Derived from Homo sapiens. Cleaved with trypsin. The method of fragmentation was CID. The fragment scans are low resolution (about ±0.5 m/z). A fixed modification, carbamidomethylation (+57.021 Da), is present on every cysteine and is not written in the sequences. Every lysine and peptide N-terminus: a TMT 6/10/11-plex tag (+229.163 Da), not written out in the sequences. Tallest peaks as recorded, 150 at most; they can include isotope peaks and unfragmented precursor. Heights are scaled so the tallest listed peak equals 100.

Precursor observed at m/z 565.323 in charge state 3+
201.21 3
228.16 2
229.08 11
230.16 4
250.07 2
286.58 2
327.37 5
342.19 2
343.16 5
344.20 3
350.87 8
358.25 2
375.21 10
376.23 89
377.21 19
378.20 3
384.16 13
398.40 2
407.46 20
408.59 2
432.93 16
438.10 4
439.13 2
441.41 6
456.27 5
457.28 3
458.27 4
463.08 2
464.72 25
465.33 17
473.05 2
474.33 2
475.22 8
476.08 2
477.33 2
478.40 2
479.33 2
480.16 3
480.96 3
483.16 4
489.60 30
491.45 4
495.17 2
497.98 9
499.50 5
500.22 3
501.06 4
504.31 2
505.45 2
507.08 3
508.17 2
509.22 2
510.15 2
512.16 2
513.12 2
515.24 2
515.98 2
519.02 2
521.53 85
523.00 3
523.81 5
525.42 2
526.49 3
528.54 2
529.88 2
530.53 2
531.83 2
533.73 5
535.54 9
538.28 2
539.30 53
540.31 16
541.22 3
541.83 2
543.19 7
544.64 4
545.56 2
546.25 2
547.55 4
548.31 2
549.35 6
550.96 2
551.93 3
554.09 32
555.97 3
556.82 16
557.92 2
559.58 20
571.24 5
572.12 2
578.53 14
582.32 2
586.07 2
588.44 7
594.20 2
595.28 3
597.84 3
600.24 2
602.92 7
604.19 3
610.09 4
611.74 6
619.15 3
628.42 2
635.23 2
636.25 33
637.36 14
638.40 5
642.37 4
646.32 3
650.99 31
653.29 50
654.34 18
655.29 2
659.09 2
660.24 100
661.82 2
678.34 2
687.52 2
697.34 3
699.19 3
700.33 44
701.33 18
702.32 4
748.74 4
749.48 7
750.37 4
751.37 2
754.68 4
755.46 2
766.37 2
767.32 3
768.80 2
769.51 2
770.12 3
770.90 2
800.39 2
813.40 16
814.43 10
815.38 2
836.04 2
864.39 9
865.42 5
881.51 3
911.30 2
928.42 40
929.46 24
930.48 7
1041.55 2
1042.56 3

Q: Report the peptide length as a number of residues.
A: Length: 10 residues.

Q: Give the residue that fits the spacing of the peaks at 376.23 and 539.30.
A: Peak-to-peak difference 163.07; matches tyrosine (Y), residue mass 163.06.

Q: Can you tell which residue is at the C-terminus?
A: Lysine, written K.

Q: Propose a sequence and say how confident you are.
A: NNLEIDLNYK, 0.99

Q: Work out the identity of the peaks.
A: 376.23 [y1], 539.30 [y2], 653.29 [y3], 766.37 [y4], 384.16 [y4^2+], 881.51 [y5], 497.98 [y6^2+], 458.27 [b2], 571.24 [b3], 700.33 [b4], 813.40 [b5], 407.46 [b5^2+], 928.42 [b6], 464.72 [b6^2+], 1041.55 [b7], 521.53 [b7^2+], 578.53 [b8^2+], 660.24 [b9^2+], 864.39 [y5-17], 650.99 [b9-18^2+], 559.58 [precursor-18^3+], 377.21 [y1 13C], 540.31 [y2 13C], 572.12 [b3 13C], 654.34 [y3 13C], 701.33 [b4 13C], 814.43 [b5 13C], 865.42 [y5-17 13C], 929.46 [b6 13C]

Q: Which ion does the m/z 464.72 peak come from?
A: The annotation at m/z 464.72 is b6^2+, which stands for the first 6 residues (NNLEID), charge 2+.

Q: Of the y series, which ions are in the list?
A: y1, y2, y3, y4, y5 and y6.

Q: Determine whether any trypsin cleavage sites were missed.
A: Missed sites: 0.

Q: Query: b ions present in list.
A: b2, b3, b4, b5, b6, b7, b8 and b9.